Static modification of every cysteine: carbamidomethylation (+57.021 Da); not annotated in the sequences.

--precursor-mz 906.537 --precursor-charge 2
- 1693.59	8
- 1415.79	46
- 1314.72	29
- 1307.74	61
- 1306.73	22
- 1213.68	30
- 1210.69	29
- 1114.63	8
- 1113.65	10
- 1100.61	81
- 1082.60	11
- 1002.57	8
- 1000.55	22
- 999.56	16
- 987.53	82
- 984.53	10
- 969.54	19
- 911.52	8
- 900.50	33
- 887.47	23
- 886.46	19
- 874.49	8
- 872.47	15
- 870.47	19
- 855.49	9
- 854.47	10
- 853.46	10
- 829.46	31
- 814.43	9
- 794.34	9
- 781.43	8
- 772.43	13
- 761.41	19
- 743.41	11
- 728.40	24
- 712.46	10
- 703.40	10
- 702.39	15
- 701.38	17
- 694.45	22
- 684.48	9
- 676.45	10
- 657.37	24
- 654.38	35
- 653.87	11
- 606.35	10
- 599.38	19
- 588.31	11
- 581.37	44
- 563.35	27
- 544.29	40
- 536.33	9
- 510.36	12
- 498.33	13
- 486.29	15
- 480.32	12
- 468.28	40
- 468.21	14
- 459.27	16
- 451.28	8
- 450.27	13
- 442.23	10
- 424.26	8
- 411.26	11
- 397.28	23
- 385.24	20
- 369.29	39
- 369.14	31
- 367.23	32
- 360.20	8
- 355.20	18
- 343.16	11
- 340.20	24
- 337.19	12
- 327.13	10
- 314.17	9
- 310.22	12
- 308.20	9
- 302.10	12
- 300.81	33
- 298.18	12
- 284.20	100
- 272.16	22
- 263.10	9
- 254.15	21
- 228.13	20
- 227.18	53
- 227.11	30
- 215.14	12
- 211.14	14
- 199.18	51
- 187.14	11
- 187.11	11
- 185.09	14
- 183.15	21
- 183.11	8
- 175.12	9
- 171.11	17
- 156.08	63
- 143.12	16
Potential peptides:
1. LLGLTTILSATALGFLAH: 99%
Modified residues: none
Elemental formula: C85H142N20O23
Bond coverage: 15 of 17
Source protein: Amine oxidase [flavin-containing] B (Maob, P19643)
Taxon: Rattus norvegicus
Observed mass: 1811.059 Da
Peak annotations:
ion	m/z
b_3	284.20
y_10	987.53
y_11	1100.61
y_1	156.08
b_2	227.18
a_2	199.18
y_14	1415.79
b_6-H2O	581.37
y_5	544.29
a_4	369.29
y_9	900.50
y_8	829.46
y_2	227.11
y_12	1213.68
y_7	728.40
y_6	657.37
y_3	340.20
b_4	397.28
int. GLT	272.16
b_7-H2O	694.45
int. GLT-H2O	254.15
int. LGLT	385.24
b_6	599.38
int. LG	171.11
int. LG-CO	143.12
b_5	498.33
b_5-H2O	480.32
int. LT	215.14
int. LT-CO	187.14
y_11-H2O	1082.60
b_7	712.46

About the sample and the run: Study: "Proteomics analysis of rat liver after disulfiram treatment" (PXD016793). The material is from Rattus norvegicus. Sample conditions: strain: Sprague-Dawley; material: liver; treatment: disulfiram; dose: 100 mg/kg body weight; medium: standard diet; time: 12 weeks. Protein cleavage by trypsin. Note that the data were acquired on Q Exactive with HCD fragmentation.